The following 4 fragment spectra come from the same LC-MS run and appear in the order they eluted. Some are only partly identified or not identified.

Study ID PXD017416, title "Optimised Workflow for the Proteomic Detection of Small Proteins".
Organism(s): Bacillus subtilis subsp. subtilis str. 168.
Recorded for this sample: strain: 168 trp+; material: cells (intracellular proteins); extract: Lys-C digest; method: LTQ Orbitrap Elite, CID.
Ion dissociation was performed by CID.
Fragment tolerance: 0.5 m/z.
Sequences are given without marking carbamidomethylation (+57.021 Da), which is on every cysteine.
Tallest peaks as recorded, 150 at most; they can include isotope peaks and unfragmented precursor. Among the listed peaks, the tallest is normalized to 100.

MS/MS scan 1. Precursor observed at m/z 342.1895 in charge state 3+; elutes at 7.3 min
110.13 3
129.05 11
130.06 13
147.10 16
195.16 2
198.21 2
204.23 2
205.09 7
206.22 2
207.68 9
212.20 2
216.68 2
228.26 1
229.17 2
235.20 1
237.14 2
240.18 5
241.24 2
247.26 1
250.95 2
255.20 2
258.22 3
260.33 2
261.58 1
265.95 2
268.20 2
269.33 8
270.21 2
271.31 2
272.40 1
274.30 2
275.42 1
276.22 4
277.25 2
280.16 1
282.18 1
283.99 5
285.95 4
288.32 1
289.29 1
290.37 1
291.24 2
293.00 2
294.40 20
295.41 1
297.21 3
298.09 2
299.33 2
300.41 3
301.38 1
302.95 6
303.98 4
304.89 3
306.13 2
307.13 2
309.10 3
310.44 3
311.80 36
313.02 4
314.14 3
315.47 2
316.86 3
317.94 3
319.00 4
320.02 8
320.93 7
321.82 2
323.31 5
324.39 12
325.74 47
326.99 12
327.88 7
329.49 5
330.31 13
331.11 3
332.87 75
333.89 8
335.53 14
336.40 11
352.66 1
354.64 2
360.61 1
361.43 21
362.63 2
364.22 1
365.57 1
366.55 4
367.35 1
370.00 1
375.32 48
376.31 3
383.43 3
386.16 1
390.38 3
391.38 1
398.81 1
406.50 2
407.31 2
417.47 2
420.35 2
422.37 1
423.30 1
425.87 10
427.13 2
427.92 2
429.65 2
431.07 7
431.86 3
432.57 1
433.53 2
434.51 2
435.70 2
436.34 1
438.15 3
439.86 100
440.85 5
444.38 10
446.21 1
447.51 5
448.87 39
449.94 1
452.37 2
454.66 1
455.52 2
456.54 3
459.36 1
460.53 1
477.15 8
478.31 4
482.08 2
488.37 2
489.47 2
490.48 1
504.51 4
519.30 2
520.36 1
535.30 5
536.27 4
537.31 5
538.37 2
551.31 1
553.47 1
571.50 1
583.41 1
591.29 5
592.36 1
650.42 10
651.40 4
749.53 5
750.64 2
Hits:
1) HRQ(+0.98)NIVEK (prob. 75%)
2) HRQN(+0.98)IVEK (prob. 25%)
Protein: Lactate utilization protein B (lutB, O07021)
Residues: 386-393
Interpreted peaks (best match): 129.05: y1-18, 130.06: y1-17, 147.10: y1, 269.33: b4^2, 294.40: b2, 325.74: b5^2, 375.32: y3, 376.31: y3+i, 439.86: b7^2, 444.38: y7^2, 537.31: b4, 538.37: b4+i, 650.42: b5, 651.40: b5+i, 749.53: b6, 750.64: b6+i

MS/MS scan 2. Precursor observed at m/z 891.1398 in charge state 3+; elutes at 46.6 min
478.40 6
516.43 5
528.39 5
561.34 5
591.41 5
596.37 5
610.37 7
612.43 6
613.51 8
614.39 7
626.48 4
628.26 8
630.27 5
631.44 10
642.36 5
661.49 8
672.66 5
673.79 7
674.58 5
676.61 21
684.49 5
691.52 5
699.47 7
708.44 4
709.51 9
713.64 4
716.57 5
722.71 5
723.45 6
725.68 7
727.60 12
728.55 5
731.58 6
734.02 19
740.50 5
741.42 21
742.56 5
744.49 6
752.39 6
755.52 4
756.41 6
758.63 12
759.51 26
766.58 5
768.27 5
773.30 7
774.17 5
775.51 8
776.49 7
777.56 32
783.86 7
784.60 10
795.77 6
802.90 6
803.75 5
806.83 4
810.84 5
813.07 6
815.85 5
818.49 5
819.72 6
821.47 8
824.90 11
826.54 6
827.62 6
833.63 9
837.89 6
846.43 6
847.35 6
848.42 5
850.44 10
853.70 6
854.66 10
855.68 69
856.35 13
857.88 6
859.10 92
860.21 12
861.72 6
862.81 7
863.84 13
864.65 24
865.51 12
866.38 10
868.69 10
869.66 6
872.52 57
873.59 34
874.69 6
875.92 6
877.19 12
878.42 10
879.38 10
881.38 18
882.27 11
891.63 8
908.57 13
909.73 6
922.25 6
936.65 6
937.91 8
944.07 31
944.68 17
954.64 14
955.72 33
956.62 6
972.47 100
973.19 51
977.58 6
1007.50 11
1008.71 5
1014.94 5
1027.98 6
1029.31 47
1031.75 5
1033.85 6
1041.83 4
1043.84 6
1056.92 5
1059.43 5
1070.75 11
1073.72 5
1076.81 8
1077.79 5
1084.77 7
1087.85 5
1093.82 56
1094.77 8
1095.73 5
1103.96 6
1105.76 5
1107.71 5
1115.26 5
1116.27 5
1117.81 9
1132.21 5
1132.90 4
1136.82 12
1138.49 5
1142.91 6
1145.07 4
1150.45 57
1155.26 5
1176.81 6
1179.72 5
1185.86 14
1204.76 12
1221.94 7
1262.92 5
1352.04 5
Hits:
1) AGATALELGVAYSDPLADGPVIQRASK selected as M+1 (prob. 99%)
Theoretical neutral mass: 2669.4024 Da
Protein: Tryptophan synthase alpha chain (trpA, P07601)
Residues: 37-63
Interpreted peaks: 676.61: y13^2, 734.02: y14^2, 777.56: y15^2, 784.60: b9 or y7-17, 859.10: y16^2, 944.07: y18^2, 954.64: b11, 955.72: y9, 956.62: y9+i, 972.47: y19^2, 1029.31: y20^2, 1070.75: y10, 1093.82: y21^2, 1150.45: y22^2, 1185.86: y23^2, 1204.76: b13

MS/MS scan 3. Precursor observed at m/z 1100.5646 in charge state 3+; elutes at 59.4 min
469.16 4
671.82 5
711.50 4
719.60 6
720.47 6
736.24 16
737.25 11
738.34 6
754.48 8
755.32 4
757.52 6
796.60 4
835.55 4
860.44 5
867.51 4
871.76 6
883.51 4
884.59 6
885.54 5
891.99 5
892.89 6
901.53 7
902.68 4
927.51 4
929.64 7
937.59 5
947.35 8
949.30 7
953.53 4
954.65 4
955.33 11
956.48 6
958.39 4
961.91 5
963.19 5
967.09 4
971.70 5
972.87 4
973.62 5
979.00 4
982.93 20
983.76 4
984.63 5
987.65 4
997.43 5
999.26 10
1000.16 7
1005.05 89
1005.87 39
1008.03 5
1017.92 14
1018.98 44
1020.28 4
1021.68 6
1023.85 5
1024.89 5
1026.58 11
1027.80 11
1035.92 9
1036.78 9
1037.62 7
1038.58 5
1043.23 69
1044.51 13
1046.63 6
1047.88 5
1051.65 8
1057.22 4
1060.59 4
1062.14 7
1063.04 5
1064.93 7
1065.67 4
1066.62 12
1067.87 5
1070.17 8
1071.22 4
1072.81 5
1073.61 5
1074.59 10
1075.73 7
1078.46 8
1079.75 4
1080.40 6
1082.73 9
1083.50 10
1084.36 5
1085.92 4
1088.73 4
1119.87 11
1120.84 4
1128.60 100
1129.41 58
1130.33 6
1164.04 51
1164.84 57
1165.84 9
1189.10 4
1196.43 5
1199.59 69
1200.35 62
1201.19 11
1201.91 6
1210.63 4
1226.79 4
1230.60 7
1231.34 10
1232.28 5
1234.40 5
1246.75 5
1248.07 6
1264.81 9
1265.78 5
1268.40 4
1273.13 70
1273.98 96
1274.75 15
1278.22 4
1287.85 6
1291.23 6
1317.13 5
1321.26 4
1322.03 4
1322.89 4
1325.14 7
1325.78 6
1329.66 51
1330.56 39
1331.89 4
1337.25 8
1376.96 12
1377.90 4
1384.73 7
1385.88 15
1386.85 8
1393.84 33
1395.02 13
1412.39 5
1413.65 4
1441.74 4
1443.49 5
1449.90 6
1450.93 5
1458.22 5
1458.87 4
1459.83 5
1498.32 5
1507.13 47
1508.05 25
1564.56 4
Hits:
1) ATNPEQLFAAGYAACFDSALQ(+0.98)LVARTERVK selected as M+1 (prob. 65%)
2) something else (prob. 35%)
Interpreted peaks: 736.24: b7-18 or y13^2, 754.48: b7, 755.32: b7+i, 901.53: b8, 902.68: b8+i, 955.33: b9-17, 956.48: b9-17+i, 982.93: y17^2, 1005.05: y27^3, 1018.98: y18^2, 1026.58: b10-17, 1043.23: y28^3 or b10, 1051.65: b29^3, 1083.50: b11-17, 1084.36: b11-17+i, 1128.60: y20^2, 1164.04: y21^2, 1199.59: y22^2, 1273.13: y23^2, 1329.66: y24^2, 1393.84: y25^2, 1507.13: y27^2

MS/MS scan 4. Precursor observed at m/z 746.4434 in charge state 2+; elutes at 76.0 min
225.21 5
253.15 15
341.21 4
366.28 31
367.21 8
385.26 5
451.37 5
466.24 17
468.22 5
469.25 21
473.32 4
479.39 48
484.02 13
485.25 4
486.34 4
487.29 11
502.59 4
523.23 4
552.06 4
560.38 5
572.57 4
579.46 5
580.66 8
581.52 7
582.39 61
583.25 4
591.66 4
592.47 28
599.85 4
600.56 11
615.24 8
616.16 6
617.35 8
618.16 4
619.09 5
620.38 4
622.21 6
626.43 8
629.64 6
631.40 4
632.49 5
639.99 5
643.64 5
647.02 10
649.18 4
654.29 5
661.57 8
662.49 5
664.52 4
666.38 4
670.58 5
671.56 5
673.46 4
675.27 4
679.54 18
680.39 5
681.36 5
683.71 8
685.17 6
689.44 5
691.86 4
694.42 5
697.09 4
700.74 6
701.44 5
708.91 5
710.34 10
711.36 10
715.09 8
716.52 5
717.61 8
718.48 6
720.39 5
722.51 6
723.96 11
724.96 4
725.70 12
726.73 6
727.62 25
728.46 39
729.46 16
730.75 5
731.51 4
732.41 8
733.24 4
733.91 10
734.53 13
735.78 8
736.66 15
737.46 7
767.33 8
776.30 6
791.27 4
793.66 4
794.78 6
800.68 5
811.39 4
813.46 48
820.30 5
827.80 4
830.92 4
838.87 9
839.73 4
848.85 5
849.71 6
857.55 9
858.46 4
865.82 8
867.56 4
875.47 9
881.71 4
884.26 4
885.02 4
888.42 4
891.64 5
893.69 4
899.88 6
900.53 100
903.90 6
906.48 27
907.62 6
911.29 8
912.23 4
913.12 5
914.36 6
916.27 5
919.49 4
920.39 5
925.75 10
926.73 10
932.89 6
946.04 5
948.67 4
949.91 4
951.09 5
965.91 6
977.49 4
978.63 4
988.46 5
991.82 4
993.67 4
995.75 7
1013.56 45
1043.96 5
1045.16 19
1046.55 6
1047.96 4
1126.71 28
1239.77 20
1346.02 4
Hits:
1) (+26.02)-LLIILSPVGSYYK (prob. 85%)
2) something else (prob. 15%)
Theoretical neutral mass: 1490.8749 Da
Protein: Branched-chain-amino-acid aminotransferase 2 (ilvK, P39576)
Residues: 159-171
Interpreted peaks: 225.21: a2, 253.15: b2, 366.28: b3, 367.21: b3+i, 451.37: a4, 473.32: y3, 479.39: b4, 560.38: y4, 592.47: b5, 617.35: y5, 618.16: y5+i, 661.57: b6-18, 679.54: b6, 680.39: b6+i, 813.46: y7, 857.55: b8-18, 858.46: b8-18+i, 900.53: y8, 1013.56: y9, 1126.71: y10, 1239.77: y11